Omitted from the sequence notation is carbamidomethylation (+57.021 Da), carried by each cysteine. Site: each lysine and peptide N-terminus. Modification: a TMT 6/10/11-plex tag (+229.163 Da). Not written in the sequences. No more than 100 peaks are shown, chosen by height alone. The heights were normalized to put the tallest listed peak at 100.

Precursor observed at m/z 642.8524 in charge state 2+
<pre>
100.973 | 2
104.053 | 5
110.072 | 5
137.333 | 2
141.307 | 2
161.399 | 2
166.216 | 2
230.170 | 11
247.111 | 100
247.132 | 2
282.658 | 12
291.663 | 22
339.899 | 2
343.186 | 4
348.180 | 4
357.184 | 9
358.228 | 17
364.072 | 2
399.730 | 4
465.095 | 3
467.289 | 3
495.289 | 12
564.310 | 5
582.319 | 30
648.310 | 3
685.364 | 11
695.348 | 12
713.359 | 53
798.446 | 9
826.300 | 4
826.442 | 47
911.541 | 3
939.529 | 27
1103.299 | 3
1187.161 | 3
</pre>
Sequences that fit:
1) QHSMILVPM - 0.99
Chemical formula: C54[13C]4H98N13[15N]O14S2
Monoisotopic mass: 1283.6933 Da
Explained intensity: 82%
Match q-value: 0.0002
Protein match: Acyl-CoA dehydrogenase family member 11 (ACAD11, Q709F0)
Protein positions: 566-574
Observed mass: 1283.690 Da
Specificity: one end was not made by the enzyme
Annotated peaks:
247.111  y2
358.228  b1
495.289  b2
582.319  b3
713.359  b4
357.184  b4(2+)
826.442  b5
939.529  b6
564.310  b3-H2O
695.348  b4-H2O
348.180  b4-H2O(2+)
467.289  a2
685.364  a4
798.446  a5
104.053  imm. M
110.072  imm. H
230.170  intact tag

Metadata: The analysed material came from Homo sapiens. Recorded for this sample: material: lysate mix of HEK293, K-562, HepG2 cells and placenta; method: kinobeads pull-down, TMT labelled. The digestion used trypsin.